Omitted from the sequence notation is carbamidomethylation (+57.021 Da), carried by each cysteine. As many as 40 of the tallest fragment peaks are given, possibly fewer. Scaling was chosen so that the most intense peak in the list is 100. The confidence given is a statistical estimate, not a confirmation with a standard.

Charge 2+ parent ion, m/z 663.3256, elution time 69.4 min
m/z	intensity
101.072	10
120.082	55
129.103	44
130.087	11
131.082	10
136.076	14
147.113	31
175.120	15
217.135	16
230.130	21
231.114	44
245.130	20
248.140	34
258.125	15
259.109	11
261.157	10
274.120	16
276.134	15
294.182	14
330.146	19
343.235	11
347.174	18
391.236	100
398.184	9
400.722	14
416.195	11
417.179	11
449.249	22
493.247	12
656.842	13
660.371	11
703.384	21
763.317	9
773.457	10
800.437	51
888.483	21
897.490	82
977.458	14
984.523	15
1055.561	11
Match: DSFDVQQYPVK (confidence 60%); else something else (confidence 40%)
Measured neutral mass: 1324.637 Da
Ion assignments:
101.072	10	imm. Q
120.082	55	imm. F
129.103	44	y1-H2O
130.087	11	y1-NH3
131.082	10	?
136.076	14	imm. Y
147.113	31	y1
175.120	15	?
217.135	16	?
230.130	21	?
231.114	44	?
245.130	20	?
248.140	34	?
258.125	15	?
259.109	11	?
261.157	10	?
274.120	16	?
276.134	15	?
294.182	14	?
330.146	19	?
343.235	11	y3
347.174	18	?
391.236	100	?
398.184	9	?
400.722	14	?
416.195	11	?
417.179	11	?
449.249	22	?
493.247	12	?
656.842	13	?
660.371	11	?
703.384	21	?
763.317	9	?
773.457	10	?
800.437	51	?
888.483	21	?
897.490	82	?
977.458	14	?
984.523	15	?
1055.561	11	?

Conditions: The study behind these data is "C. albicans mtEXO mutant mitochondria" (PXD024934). Source organism: Candida albicans. Proteolysis: trypsin. Mass spectrometer: LTQ Orbitrap Elite. Fragmentation method: HCD.